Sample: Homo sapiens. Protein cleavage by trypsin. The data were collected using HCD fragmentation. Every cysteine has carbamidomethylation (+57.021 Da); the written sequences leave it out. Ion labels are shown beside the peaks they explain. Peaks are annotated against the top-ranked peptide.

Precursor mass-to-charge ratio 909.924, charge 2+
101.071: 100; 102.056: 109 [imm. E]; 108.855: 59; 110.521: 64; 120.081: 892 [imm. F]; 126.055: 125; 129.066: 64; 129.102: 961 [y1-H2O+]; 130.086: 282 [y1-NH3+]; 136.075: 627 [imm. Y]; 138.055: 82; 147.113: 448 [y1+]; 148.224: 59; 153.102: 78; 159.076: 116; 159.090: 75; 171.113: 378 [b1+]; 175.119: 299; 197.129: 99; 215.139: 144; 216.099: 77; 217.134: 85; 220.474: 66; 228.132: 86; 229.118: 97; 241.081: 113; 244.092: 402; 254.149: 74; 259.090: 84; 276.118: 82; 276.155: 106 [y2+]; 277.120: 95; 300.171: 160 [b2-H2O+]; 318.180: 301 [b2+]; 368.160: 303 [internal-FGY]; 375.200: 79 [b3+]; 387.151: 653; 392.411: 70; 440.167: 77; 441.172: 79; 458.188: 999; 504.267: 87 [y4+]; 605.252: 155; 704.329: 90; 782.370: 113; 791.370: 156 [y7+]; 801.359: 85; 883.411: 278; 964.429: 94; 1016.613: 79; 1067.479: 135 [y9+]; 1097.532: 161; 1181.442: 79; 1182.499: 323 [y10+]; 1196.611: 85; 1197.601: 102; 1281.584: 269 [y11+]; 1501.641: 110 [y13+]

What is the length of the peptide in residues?
A total of 15 residues.

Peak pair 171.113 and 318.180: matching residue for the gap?
Observed 147.067, residue mass 147.068, matched to phenylalanine (F).

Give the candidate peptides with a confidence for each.
(+42.01)-KFGYVDFESAEDLEK [secure, 99%]

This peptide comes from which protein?
Nucleolin (NCL, P19338), residues 348 to 362.